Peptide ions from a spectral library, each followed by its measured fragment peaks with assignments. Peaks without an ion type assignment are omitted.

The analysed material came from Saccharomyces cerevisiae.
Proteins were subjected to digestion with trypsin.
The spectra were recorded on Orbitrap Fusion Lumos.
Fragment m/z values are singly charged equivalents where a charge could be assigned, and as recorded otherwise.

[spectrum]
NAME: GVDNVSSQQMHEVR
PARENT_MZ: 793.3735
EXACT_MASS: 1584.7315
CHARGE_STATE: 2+
# Peak m/z, height, Annotation
1101.5111, 100, y9
1014.4788, 28, y8
1585.7401, 17, prec
540.2897, 13, y4
1200.5789, 13, y10
799.3882, 13, y6
1429.6501, 12, y12
927.4449, 11, y7
274.1877, 11, y2
671.3303, 10, y5
1314.6230, 10, y11
230.0774, 9, internal-DN
1084.4850, 8, y9-NH3
386.1679, 8, b4
403.2307, 7, y3
485.2361, 6, b5
369.1413, 5, b4-NH3
468.2097, 5, b5-NH3
272.1245, 5, b3
1083.4998, 4, y9-H2O
457.2411, 4, a5
329.1460, 4, internal-VDN
910.4192, 3, y7-NH3
997.4559, 3, y8-NH3
1183.5258, 3, b11
600.7943, 2, y10(2+)
1312.5608, 2, b12
202.0825, 2, internal-DN-CO
706.8159, 2, y12-NH3(2+)
1411.6313, 2, b13
Estimated confidence: high, 99%

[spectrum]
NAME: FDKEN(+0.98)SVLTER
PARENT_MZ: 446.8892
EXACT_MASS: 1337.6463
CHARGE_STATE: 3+
# Peak m/z, height, Annotation
518.2941, 100, y4
405.2098, 61, y3
722.3062, 10, b6
304.1620, 9, y2
617.3648, 9, y5
704.3957, 9, y6
704.2924, 8, b6-H2O
388.1842, 7, y3-NH3
948.4685, 7, y8
500.2835, 6, y4-H2O
520.2420, 6, b4
287.1357, 5, y2-NH3
502.2318, 5, b4-H2O
235.1077, 4, a2
231.0983, 4, internal-TE
819.4225, 3, y7
244.1295, 3, internal-DK
803.3597, 3, b7-H2O
263.1028, 3, b2
Estimated confidence: high, 99%